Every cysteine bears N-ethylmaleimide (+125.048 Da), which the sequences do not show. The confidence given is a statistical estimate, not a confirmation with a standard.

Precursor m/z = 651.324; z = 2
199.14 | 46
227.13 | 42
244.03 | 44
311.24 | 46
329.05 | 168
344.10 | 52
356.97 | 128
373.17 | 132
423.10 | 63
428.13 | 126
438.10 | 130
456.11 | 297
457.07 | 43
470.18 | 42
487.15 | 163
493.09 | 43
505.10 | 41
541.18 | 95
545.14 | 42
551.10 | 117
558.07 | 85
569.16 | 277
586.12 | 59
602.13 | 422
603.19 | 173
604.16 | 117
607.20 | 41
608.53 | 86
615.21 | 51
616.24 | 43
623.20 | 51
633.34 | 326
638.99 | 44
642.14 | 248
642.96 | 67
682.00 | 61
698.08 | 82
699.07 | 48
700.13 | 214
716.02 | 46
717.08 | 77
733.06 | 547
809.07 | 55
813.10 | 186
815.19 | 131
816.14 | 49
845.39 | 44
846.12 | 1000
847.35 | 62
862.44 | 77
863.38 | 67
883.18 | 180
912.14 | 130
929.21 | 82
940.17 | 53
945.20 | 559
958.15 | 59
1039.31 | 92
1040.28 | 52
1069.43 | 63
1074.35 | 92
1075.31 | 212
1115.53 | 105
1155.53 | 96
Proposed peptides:
1) GEGLVLMDNPEK [almost certain, 99%]
Modifications: none
Matched intensity: 66%
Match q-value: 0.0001
Neutral mass: 1300.633 Da
Stretches of unproven order: G1-E2, P10-E11
Marked peaks: 244.03 b3+, 329.05 a4+, 356.97 b4+, 373.17 y3+, 428.13 a5+, 438.10 b5-H2O+, 456.11 b5+, 457.07 b5+ isotope, 470.18 y4-NH3+, 487.15 y4+, 541.18 a6+, 551.10 b6-H2O+, 558.07 y10++, 569.16 b6+, 602.13 y5+, 603.19 y5+ isotope, 642.14 parent-H2O++, 700.13 b7+, 733.06 y6+, 815.19 b8+, 816.14 b8+ isotope, 846.12 y7+, 912.14 b9-NH3+, 929.21 b9+, 945.20 y8+, 1115.53 y10+, 1155.53 b11+

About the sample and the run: Proteolysis: trypsin. The measurements used Orbitrap Fusion Lumos as the mass spectrometer and CID for fragmentation. Fragment m/z values are accurate only to about 0.5.